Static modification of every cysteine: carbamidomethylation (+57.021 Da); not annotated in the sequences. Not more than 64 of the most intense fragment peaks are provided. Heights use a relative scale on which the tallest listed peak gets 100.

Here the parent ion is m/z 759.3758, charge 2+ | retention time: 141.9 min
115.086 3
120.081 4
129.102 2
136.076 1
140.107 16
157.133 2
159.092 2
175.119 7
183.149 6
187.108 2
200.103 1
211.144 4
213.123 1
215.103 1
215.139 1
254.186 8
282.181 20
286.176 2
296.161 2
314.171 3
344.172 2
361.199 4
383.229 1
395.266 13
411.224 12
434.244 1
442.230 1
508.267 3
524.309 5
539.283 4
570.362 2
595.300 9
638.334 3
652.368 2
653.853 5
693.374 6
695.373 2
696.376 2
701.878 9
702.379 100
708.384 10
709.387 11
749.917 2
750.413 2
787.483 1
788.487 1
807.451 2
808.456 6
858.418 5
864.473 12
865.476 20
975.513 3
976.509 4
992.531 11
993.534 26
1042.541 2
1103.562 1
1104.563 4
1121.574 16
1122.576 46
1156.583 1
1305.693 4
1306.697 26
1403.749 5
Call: DVFNK[Propionyl]GYGFGMVK
Certainty: 40%
Measured neutral mass: 1516.737 Da
Fragment matches: 858.418 y8 | 120.081 imm(F) | 638.334 y6 | 187.108 a2 | 1042.541 y9 | 129.102 y1-H2O | 215.103 b2 | 434.244 y4 | 1156.583 y10 | 136.076 imm(Y)

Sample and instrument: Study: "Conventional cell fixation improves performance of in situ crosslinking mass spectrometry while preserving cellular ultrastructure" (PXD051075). Species listed for the study: Escherichia coli and Homo sapiens. Recorded for this sample: strain: A549; material: cells; treatment: no fixation; dose: 1 mM labeling reagent; time: 30 min labeling; medium: Ham's F-12K with 10% FBS. enzyme=trypsin. The mass spectrometer used was Orbitrap Eclipse, with HCD as the fragmentation method.